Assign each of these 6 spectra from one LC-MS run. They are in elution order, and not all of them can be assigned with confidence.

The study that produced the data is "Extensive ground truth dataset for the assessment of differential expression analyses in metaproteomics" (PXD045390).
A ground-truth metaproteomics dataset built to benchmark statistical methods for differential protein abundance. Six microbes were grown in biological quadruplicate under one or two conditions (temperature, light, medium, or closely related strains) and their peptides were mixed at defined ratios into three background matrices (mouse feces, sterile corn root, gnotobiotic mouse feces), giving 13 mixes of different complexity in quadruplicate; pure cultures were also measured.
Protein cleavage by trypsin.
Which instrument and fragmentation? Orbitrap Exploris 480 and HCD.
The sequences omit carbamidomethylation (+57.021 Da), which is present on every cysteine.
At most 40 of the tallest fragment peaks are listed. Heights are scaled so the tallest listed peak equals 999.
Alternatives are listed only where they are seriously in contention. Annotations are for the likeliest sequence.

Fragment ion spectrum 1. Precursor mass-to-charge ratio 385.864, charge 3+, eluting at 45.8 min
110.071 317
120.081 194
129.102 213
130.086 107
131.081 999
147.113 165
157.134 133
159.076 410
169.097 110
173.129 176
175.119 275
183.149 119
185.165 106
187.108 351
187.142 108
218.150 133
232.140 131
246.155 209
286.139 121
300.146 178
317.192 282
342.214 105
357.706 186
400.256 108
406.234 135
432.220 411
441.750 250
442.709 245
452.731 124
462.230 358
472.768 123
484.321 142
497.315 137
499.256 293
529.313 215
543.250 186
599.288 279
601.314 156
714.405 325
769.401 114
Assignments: H immonium = 110.071; a(2) = 131.081; b(2) = 159.076; y(1) = 175.119; y(2) = 232.140; internal-LDG = 286.139; y(5)++ = 300.146; y(4) = 462.230; y(9)++ = 499.256; y(5) = 599.288; y(7) = 769.401
Top candidate: SALDGLHTEGR, probability 99%
Explained intensity: 40%

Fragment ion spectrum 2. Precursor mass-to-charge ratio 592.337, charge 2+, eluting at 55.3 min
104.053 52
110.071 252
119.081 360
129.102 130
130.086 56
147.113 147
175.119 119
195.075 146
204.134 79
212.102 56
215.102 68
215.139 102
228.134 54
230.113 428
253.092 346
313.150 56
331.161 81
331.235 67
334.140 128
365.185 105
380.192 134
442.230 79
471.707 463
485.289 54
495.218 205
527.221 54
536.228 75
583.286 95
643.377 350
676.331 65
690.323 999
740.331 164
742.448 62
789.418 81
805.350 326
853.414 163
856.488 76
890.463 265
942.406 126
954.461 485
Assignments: y(1)-H2O = 129.102; y(1)-NH3 = 130.086; y(1) = 147.113; y(2) = 204.134; b(2) = 215.102; b(4) = 442.230; y(9)++ = 485.289; y(6) = 643.377; y(7) = 742.448; y(8) = 856.488
Top candidate: VDLNVPVKDGK, probability 90%
Explained intensity: 15%
Looks chimeric with: TQTLM(ox)EVSMK, 2+, precursor 592.29. Ions: b(2) = 230.113; b(3) = 331.161; y(3) = 365.185; y(6) = 740.331; y(7) = 853.414; y(8) = 954.461

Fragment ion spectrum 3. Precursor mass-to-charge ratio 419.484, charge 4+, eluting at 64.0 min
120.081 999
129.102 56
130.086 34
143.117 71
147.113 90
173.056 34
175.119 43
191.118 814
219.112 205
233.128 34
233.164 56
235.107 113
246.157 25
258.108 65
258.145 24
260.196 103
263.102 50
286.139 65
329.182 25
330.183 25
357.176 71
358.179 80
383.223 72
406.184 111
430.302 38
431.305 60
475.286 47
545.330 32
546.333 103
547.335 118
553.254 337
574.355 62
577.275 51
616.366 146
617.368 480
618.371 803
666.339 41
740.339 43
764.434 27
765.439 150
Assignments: F immonium = 120.081; y(1)-H2O = 129.102; y(1)-NH3 = 130.086; y(1) = 147.113; a(2) = 233.164; internal-IDG = 286.139; b(3)-H2O = 358.179; y(14)++ = 764.434
Top candidate: FIDGLNKAGIEVDRK, probability 55%; alternatively SVAAVAASATTAGEGAVLK picked at isotope +1, probability 10%
Different peptides fit this precursor.

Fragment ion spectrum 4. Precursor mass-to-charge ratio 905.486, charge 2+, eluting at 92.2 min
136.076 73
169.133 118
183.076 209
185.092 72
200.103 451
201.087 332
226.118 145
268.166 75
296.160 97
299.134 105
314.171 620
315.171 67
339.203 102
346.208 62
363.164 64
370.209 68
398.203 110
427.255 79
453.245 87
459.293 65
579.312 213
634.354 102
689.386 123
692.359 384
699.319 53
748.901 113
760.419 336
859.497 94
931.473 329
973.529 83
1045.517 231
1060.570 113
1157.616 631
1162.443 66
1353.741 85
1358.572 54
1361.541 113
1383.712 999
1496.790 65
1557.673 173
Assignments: b(2)-H2O = 183.076; b(2) = 201.087; internal-PQ = 226.118; b(3)-H2O = 296.160; b(3) = 314.171; internal-LPQ = 339.203; b(4) = 427.255; internal-PQLN = 453.245; b(6)-H2O = 634.354; y(12)++ = 692.359; y(13)++ = 748.901; y(8) = 931.473; y(9) = 1045.517; b(10)-NH3 = 1060.570; y(12) = 1383.712; y(13) = 1496.790
Top candidate: EAILPQLNPTEQETVK, probability 90%
Explained intensity: 54%
Looks chimeric with: AQYTM(ox)TFDHYSPVPSNVATEIQAK, 3+, precursor 905.43. Ions: b(2) = 200.103; y(3) = 346.208; b(3) = 363.164; y(4) = 459.293; y(6) = 689.386; y(7) = 760.419; y(9) = 973.529; y(11) = 1157.616; y(13) = 1353.741; b(11) = 1361.541; b(13) = 1557.673

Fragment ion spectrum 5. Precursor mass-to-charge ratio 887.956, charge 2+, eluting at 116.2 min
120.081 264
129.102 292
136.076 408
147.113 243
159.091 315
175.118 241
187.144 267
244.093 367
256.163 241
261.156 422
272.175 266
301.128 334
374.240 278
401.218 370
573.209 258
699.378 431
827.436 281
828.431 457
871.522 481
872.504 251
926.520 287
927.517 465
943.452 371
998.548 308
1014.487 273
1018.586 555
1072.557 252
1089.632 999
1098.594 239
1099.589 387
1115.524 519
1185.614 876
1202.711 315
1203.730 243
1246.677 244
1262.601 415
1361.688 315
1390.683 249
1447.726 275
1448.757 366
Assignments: F immonium = 120.081; y(1)-H2O = 129.102; y(1) = 147.113; y(2) = 261.156; y(3) = 374.240; b(5) = 573.209; y(8) = 871.522; y(9) = 1018.586; y(10) = 1089.632; y(11) = 1202.711
Top candidate: EAEDQIAFADVVIINK, probability 90%
Explained intensity: 28%

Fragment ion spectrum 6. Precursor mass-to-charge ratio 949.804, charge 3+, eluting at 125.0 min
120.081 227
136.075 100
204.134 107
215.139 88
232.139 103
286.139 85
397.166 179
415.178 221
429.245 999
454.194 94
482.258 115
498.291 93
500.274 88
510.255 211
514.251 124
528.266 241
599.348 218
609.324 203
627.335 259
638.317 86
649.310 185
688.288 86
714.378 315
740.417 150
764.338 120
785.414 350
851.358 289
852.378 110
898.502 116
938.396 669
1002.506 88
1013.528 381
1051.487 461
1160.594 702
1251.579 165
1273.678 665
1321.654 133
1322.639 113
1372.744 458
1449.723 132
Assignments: F immonium = 120.081; y(2) = 232.139; internal-DIG = 286.139; y(6) = 649.310; y(7) = 764.338; y(8) = 851.358; y(9) = 938.396; y(10) = 1051.487; y(12) = 1251.579; b(12) = 1321.654; b(14) = 1449.723
Top candidate: ETIAAEDILHDIGAFSIISSDSQAMGR, probability 90%
Explained intensity: 27%
Looks chimeric with: ELGDIVLFDIADGIPQGK, 2+, precursor 950.51. Ions: y(2) = 204.134; b(4) = 415.178; y(4) = 429.245; b(5) = 528.266; y(6) = 599.348; b(6) = 627.335; y(7) = 714.378; b(7) = 740.417; y(8) = 785.414; b(9) = 1002.506; y(10) = 1013.528; y(11) = 1160.594; y(12) = 1273.678; y(13) = 1372.744